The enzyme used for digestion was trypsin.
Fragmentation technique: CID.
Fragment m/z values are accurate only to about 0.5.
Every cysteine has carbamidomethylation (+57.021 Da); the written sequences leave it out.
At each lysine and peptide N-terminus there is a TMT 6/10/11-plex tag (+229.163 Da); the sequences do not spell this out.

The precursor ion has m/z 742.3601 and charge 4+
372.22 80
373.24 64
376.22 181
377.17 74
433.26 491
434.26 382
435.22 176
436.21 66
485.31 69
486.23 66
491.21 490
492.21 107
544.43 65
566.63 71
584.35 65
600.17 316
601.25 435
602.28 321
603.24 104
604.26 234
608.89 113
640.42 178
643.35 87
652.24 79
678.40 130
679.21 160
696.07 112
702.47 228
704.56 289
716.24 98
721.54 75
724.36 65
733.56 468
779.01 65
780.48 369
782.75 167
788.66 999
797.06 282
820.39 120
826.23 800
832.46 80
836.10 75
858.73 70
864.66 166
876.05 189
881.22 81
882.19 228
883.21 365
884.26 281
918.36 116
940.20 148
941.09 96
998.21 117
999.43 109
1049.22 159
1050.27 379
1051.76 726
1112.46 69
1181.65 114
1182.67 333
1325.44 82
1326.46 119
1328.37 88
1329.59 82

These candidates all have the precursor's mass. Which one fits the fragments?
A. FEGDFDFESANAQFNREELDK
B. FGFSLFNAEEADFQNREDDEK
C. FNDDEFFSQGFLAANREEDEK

Choose A, FEGDFDFESANAQFNREELDK.

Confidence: near certain, 99%
Assigned peaks: 376.22 -> y1+, 491.21 -> y2+, 604.26 -> y3+, 733.56 -> y4+, 566.63 -> y7++, 640.42 -> y8++, 704.56 -> y9++, 797.06 -> y11++, 832.46 -> y12++, 876.05 -> y13++, 584.35 -> y13+++, 678.40 -> b4+, 544.43 -> b7++, 608.89 -> b8++, 652.24 -> b9++, 780.48 -> b12++, 918.36 -> b14++, 716.24 -> y4-NH3+, 940.20 -> b6+ or y14++, 492.21 -> y2+ M+1